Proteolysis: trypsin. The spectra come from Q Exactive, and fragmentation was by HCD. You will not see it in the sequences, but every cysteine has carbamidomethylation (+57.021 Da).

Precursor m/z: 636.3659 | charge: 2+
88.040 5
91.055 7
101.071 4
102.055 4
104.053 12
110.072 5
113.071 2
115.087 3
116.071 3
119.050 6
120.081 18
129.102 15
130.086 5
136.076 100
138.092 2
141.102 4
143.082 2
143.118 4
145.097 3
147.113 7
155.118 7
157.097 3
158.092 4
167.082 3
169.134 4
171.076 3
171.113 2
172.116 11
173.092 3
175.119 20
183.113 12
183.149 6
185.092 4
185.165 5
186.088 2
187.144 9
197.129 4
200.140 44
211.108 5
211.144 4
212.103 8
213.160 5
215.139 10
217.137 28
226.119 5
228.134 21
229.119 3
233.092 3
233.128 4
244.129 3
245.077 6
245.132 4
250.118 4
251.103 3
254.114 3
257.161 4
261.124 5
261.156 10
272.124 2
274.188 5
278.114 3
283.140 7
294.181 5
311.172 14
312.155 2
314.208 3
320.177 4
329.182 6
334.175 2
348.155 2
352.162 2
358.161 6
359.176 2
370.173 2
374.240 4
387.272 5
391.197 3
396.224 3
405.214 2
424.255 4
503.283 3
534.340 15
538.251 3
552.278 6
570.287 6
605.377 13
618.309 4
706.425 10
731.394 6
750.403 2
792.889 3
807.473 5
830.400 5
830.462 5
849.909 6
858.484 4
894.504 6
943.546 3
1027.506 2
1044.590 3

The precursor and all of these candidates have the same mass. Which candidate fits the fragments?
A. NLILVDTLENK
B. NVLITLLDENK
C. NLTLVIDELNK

Best fit: C

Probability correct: 0.99
Fragment matches: imm. D = 88.040 | imm. E = 102.055 | y1-H2O = 129.102 | y1-NH3 = 130.086 | y1 = 147.113 | a2 = 200.140 | b2-NH3 = 211.108 | b2 = 228.134 | y2-NH3 = 244.129 | y2 = 261.156 | b3-H2O = 311.172 | b3-NH3 = 312.155 | internal TLV = 314.208 | b3 = 329.182 | internal IDE = 358.161 | y3 = 374.240 | b4-H2O = 424.255 | y4 = 503.283 | y5 = 618.309 | y6 = 731.394 | y7 = 830.462 | y8 = 943.546 | y9 = 1044.590
Apparently also in the isolation window: MINYLVDEFK/2 at m/z 636.32, with b2 = 245.132 | y2 = 294.181 | b3 = 359.176 | y4 = 538.251 | y6 = 750.403 | y8 = 1027.506